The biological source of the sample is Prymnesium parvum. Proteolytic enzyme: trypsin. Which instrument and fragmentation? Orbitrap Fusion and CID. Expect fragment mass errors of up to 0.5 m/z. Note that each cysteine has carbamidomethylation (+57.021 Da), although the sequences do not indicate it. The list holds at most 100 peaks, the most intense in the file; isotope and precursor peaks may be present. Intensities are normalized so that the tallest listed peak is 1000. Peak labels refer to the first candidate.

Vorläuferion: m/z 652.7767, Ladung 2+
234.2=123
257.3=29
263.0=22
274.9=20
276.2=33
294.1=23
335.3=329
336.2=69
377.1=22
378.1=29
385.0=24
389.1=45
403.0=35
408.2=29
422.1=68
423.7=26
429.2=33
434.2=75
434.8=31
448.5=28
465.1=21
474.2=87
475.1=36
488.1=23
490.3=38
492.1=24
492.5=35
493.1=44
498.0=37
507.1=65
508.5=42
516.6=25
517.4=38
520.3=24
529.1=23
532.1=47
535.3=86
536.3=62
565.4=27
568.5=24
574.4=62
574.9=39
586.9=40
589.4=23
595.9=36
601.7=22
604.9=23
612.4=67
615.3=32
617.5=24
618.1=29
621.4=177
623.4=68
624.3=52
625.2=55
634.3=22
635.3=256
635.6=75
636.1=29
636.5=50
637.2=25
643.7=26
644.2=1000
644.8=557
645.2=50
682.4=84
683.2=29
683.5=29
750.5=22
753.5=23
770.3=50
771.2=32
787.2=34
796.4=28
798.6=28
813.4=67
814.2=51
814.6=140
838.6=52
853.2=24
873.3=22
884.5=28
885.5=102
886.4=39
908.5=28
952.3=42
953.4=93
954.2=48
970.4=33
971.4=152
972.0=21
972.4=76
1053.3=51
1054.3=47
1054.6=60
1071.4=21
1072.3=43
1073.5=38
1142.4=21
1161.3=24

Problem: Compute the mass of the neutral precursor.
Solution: The neutral mass is 1303.539 Da, from (m/z − 1.00728) × 2.

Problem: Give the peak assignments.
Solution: y2 +SK at 234.2, y3 +T at 335.3, y4 +V at 434.2, y5 +T at 535.3, y6 +M(ox) at 682.4, y7 +M at 813.4, y8 +A at 884.5, b5 at 492.1, b6 +M at 623.4, b7 +M(ox) at 770.3, b9 +TV at 970.4, b10 +T at 1071.4, b5-H2O at 474.2, b9-H2O at 952.3, b9-NH3 at 953.4, precursor-H2O 2+ at 644.2, b5-H2O isotope at 475.1, b7 isotope at 771.2, b9-NH3 isotope at 954.2

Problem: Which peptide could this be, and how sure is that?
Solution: GTDM(ox)AMM(ox)TVTSK
Probability: 98%
Also possible: none

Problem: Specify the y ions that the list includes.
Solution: y2, y3, y4, y5, y6, y7 and y8.

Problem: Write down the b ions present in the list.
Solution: b5, b6, b7, b9 and b10.

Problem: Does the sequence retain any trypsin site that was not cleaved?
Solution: Zero missed sites.

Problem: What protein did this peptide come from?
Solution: sulfate adenylyltransferase (AB1Y20_018687, A0AB34JS56), residues 130 to 141.